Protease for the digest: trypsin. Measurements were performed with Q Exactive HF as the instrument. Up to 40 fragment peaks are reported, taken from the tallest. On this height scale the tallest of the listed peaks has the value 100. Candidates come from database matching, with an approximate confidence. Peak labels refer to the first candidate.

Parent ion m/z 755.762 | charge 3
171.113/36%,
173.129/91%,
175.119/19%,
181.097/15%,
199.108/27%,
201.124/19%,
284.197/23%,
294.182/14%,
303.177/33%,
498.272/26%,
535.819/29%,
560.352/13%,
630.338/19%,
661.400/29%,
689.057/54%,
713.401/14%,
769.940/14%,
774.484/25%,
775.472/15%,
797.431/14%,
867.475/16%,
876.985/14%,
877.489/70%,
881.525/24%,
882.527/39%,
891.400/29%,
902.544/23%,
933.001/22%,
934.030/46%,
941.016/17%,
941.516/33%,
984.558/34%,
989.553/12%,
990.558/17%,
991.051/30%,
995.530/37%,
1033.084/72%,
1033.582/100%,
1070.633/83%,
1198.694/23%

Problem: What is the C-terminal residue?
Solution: Arginine, symbol R.

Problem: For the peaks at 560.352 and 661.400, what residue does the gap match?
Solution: Delta = 101.048; match: threonine (T) (residue mass 101.048).

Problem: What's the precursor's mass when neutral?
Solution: Taking the proton mass 1.00728 off the m/z and then multiplying by 3 gives 2264.264 Da.

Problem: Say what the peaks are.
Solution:
- 171.113: int(LG)
- 173.129: a_2
- 175.119: y_1
- 181.097: int(PT-H2O)
- 199.108: int(PT)
- 201.124: b_2
- 535.819: y_10++
- 560.352: y_5
- 661.400: y_6
- 689.057: y_19+++
- 774.484: y_7
- 877.489: y_16++
- 902.544: y_8
- 934.030: y_17++
- 984.558: y_18++
- 1033.084: y_19++
- 1033.582: y_19++ isotope
- 1070.633: y_10
- 1198.694: y_11

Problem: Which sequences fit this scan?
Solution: SIPTLGFTHLQPAQLTTVGKR
Est. probability: 99%